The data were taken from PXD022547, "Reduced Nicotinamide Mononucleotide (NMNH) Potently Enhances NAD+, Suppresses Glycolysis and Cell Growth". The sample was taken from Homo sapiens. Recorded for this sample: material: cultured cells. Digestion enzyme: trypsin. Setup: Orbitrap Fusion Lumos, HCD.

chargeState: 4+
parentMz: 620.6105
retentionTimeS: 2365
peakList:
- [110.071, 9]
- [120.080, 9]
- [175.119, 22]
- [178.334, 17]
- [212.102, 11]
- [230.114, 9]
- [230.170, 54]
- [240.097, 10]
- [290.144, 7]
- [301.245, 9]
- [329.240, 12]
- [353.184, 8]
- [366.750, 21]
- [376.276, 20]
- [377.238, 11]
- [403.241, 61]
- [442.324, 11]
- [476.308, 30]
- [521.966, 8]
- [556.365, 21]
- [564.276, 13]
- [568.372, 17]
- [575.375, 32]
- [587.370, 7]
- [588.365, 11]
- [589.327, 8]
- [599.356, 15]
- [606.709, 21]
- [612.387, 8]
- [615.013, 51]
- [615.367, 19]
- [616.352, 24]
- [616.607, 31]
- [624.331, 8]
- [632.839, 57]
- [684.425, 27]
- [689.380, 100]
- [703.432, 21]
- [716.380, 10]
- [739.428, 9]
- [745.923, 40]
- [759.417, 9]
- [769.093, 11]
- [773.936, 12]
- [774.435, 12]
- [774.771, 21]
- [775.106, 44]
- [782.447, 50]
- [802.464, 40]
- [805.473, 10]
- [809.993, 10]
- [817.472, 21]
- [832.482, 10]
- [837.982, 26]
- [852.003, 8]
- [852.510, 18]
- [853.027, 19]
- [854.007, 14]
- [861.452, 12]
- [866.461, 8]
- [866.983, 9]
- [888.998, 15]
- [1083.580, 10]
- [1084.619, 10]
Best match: [TMT6plex]-FVVQNVSAQK[TMT6plex]DGEK[TMT6plex]SR
Estimated confidence: 0.99
Lower-ranked matches: none close
Formula: C100[13C]12H186N27[15N]3O32
Precursor mass error: -1.4 ppm
Matched intensity: 35%
Protein: Heat shock protein 105 kDa (HSPH1, Q92598)
Residues: 462-477
Neutral mass: 2478.413 Da
Order not fixed by the main ion series: S7-D11, G12-S15
Matched peaks:
y1 175.119
y5 805.473
y5^2 403.241
y10^2 782.447
y10^3 521.966
y12^2 888.998
b1 377.238
b2 476.308
b3 575.375
b4 703.432
b5 817.472
b11^2 837.982
y10-NH3^2 773.936
prec-NH3^4 616.352
imm F 120.080
whole tag 230.170
prec-NH3^4 isotope 616.607
y10-NH3^2 isotope 774.435